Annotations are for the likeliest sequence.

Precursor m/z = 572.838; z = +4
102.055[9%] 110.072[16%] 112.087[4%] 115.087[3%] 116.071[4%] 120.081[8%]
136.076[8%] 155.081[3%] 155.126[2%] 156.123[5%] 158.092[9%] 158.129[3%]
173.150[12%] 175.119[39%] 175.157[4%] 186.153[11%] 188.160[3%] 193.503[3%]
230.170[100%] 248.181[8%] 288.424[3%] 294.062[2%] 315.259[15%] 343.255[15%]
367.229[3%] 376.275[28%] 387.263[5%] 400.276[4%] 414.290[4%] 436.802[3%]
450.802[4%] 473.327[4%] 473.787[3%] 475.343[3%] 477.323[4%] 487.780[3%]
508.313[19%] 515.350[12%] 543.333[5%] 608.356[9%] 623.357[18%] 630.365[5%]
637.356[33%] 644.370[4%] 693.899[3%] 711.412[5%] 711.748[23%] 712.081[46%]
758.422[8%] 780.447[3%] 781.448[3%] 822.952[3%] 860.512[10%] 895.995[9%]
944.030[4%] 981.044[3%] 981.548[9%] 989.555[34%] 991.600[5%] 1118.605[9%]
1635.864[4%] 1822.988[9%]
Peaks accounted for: {"175.119": "y1", "387.263": "y4^2+", "343.255": "b1", "414.290": "b2", "543.333": "b3", "450.802": "b4^2+", "508.313": "b5^2+", "637.356": "b7^2+", "693.899": "b8^2+", "758.422": "b9^2+", "158.092": "y1-17", "515.350": "y2-17", "315.259": "a1", "102.055": "imm. E", "112.087": "imm. R-17", "230.170": "whole tag"}
Sequences that fit:
* [TMT6plex]-LAEK[TMT6plex]DEEIEQIK[TMT6plex]R [0.99]
Formula: C92[13C]12H177N22[15N]3O31
Theoretical neutral mass: 2287.3356 Da
Intensity explained: 44%
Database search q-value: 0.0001
Neutral mass: 2287.323 Da
Residues whose order the peaks leave open: Q10-K12

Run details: Organism(s): Danio rerio. Sample conditions: material: testis; time: 21 days exposure. Digestion of the proteins employed trypsin. Recorded on Q Exactive.